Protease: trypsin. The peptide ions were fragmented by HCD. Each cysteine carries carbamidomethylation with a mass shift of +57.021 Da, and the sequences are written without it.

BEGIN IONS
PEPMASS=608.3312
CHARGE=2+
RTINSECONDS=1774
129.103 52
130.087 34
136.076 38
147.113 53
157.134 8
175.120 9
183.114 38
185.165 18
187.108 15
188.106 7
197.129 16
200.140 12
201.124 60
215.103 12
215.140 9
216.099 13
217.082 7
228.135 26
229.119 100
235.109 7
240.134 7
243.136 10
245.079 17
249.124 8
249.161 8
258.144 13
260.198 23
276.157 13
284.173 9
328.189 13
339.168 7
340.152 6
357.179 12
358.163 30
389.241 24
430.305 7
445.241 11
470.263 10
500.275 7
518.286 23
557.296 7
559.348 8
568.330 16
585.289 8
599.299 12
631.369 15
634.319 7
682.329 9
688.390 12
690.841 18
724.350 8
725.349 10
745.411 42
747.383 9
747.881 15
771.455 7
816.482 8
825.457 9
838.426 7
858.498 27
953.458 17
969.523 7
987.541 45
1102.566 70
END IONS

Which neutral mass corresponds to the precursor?
1214.648 Da = 2 × (m/z − 1.00728).

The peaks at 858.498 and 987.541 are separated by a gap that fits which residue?
The peaks are 129.043 apart, matching glutamate (E) with residue mass 129.043.

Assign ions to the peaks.
147.113	y1 +K
276.157	y2 +E
389.241	y3 +L
518.286	y4 +E
631.369	y5 +L
745.411	y6 +N
858.498	y7 +L
987.541	y8 +E
1102.566	y9 +D
229.119	b2 +ID
358.163	b3 +E
585.289	b5 +LN
129.103	y1-H2O
130.087	y1-NH3
258.144	y2-H2O
500.275	y4-H2O
969.523	y8-H2O
340.152	b3-H2O
201.124	a2
557.296	a5
200.140	internal-LN-CO
215.140	internal-EL-CO
217.082	internal-DE-CO
228.135	internal-LN
243.136	internal-EL
245.079	internal-DE
339.168	internal-ELN-H2O
357.179	internal-ELN
470.263	internal-ELNL

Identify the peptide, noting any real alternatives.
{"IDELNLELEK": "confident"}
Probably mixed in: LDVLNGDDYKEEGILK (3+), giving y2 260.198, b3 328.189, y4 430.305, y5 559.348, y6 688.390, y7 816.482